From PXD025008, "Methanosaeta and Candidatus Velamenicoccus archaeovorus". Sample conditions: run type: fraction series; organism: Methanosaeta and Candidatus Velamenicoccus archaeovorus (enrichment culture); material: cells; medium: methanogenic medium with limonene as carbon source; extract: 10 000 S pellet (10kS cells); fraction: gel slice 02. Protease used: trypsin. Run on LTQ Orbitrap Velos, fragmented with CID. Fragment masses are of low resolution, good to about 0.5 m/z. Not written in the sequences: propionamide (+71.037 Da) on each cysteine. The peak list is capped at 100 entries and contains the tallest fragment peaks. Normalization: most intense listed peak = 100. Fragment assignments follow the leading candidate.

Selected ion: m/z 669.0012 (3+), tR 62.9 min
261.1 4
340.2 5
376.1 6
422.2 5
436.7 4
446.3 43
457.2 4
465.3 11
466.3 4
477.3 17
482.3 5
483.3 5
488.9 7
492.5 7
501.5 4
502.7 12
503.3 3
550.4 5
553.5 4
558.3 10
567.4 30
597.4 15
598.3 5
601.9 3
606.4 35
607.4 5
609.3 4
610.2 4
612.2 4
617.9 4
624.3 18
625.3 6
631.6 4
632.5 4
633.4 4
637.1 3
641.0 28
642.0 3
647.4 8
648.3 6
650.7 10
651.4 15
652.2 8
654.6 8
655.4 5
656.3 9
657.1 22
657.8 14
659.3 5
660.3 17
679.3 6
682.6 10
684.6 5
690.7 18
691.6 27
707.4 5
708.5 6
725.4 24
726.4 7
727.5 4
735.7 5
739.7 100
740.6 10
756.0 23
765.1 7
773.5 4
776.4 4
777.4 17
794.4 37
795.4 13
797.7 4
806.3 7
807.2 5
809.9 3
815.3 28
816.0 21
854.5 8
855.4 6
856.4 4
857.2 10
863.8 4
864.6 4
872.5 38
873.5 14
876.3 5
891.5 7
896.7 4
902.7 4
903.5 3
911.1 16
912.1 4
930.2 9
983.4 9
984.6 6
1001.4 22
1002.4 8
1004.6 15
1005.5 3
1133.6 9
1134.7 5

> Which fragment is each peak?
  261.1 y2 +NK
  376.1 y3 +D
  477.3 y4 +T
  624.3 y5 +F
  725.4 y6 +T
  872.5 y7 +F
  1001.4 y8 +E
  606.4 y10(2+) +PI
  550.4 b5
  679.3 b6 +E
  794.4 b7 +D
  891.5 b8 +P
  446.3 b8(2+)
  1004.6 b9 +I
  502.7 b9(2+)
  1133.6 b10 +E
  567.4 b10(2+)
  641.0 b11(2+) +F
  691.6 b12(2+) +T
  815.3 b14(2+) +FT
  930.2 b16(2+) +DN
  707.4 y6-H2O
  854.5 y7-H2O
  983.4 y8-H2O
  597.4 y10-H2O(2+)
  776.4 b7-H2O
  682.6 b12-H2O(2+)
  756.0 b13-H2O(2+)
  651.4 a6
  625.3 y5 M+1
  726.4 y6 M+1
  795.4 b7 M+1
  873.5 y7 M+1
  984.6 y8-H2O M+1
  1002.4 y8 M+1
  1005.5 b9 M+1
  1134.7 b10 M+1

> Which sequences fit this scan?
1. HVLTVEDPIEFTFTDNK 99%

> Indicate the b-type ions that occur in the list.
b5, b6, b7, b8, b9, b10, b11, b12, b14 and b16.

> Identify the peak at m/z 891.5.
That peak, m/z 891.5, is b8: the first 8 residues (HVLTVEDP), charge 1+.

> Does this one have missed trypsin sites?
Zero.